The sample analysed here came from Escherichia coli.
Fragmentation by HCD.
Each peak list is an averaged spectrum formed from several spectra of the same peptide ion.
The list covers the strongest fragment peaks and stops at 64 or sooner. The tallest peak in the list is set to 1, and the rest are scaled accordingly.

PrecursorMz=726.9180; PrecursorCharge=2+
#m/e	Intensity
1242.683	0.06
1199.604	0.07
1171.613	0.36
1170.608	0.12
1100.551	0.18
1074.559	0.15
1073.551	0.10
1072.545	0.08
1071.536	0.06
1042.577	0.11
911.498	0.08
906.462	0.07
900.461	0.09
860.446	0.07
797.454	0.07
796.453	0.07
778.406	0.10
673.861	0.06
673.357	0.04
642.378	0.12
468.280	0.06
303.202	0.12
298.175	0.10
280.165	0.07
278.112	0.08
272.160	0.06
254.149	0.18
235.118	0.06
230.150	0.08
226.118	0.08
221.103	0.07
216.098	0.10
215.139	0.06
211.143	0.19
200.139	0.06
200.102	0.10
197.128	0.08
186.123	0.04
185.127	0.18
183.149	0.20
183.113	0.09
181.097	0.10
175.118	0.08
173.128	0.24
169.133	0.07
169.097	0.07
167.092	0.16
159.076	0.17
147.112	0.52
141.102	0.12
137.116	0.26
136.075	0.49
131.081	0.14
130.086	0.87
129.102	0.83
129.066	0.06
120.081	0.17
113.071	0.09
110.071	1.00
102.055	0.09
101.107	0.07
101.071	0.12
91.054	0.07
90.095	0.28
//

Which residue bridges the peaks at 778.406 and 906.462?
The spacing comes out at 128.056. That corresponds to glutamine (Q), residue mass 128.059.

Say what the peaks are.
185.127 y1, 778.406 y6, 906.462 y7, 1042.577 y8, 1242.683 y10, 211.143 b2, 298.175 b3, 280.165 b3-18, 183.149 a2, 101.071 imm Q, 102.055 imm E, 110.071 imm H

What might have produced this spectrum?
PLSIK[+8.0142]QEEVHVR[+10.0083] (secure)

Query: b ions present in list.
b2 and b3.